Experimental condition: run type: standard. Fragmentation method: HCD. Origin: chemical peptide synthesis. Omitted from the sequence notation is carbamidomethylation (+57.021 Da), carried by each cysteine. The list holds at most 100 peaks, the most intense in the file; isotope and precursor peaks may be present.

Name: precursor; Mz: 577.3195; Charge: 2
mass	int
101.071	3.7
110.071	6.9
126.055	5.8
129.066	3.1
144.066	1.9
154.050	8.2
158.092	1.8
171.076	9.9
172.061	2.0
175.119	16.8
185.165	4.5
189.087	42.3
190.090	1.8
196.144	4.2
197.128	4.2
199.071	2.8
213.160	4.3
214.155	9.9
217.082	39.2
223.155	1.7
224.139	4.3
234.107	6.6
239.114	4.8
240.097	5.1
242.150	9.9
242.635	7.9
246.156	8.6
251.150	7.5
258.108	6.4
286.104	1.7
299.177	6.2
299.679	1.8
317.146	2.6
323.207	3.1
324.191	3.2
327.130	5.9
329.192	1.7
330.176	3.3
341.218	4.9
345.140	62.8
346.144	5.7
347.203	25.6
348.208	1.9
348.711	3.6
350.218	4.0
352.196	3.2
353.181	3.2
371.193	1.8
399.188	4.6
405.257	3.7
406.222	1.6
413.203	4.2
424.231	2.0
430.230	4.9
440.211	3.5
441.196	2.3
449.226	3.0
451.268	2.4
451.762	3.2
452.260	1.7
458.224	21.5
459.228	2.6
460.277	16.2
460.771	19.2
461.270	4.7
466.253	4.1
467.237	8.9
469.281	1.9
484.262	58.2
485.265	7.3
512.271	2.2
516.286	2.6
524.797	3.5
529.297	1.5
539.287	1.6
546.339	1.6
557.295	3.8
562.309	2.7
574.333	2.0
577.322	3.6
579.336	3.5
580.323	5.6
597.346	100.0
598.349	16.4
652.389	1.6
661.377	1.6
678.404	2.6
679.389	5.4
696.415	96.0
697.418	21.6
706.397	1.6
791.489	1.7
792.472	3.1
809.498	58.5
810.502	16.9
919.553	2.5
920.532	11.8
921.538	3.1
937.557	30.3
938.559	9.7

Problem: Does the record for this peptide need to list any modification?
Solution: Negative.

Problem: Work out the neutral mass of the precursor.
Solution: M = (m/z − 1.00728) × 2 = 1152.624 Da.

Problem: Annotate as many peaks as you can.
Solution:
y1 +R: 175.119
y2 +A: 246.156
y3 +T: 347.203
y4 +H: 484.262
y5 +L: 597.346
y5^2+: 299.177
y6 +V: 696.415
y6^2+: 348.711
y7 +L: 809.498
y7^2+: 405.257
y8 +Q: 937.557
y8^2+: 469.281
b2 +SE: 217.082
b3 +Q: 345.140
b4 +L: 458.224
b5 +V: 557.295
y1-NH3: 158.092
y3-H2O: 329.192
y3-NH3: 330.176
y4-H2O: 466.253
y4-NH3: 467.237
y5-H2O: 579.336
y5-NH3: 580.323
y6-H2O: 678.404
y6-NH3: 679.389
y7-H2O: 791.489
y7-NH3: 792.472
y8-H2O: 919.553
y8-NH3: 920.532
y8-H2O^2+: 460.277
y8-NH3^2+: 460.771
y9-H2O^2+: 524.797
b2-H2O: 199.071
b3-H2O: 327.130
b4-H2O: 440.211
b4-NH3: 441.196
b5-H2O: 539.287
a2: 189.087
a3: 317.146
a4: 430.230
a5: 529.297
precursor^2+: 577.322
internal LV-CO: 185.165
internal LV: 213.160
internal QL-CO: 214.155
internal LH-CO: 223.155
internal HT: 239.114
internal EQ-H2O: 240.097
internal QL: 242.150
internal LH: 251.150
internal EQ: 258.108
internal QLV: 341.218
internal VLH: 350.218
internal LHT: 352.196
internal EQL-H2O: 353.181
internal EQL: 371.193
internal VLHT: 451.268
imm. Q: 101.071
imm. H: 110.071
a2 13C: 190.090
y5^2+ 13C: 299.679
b3 13C: 346.144
y3 13C: 348.208
b4 13C: 459.228
y8-NH3^2+ 13C: 461.270
y4 13C: 485.265
y5 13C: 598.349
y6 13C: 697.418
y7 13C: 810.502
y8-NH3 13C: 921.538
y8 13C: 938.559

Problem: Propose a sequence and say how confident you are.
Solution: SEQLVLHTAR
Posterior probability: 99%

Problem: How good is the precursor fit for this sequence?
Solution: That is an error of -0.6 ppm, since the calculated m/z is 577.3198.

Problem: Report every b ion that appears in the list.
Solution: b2, b3, b4 and b5.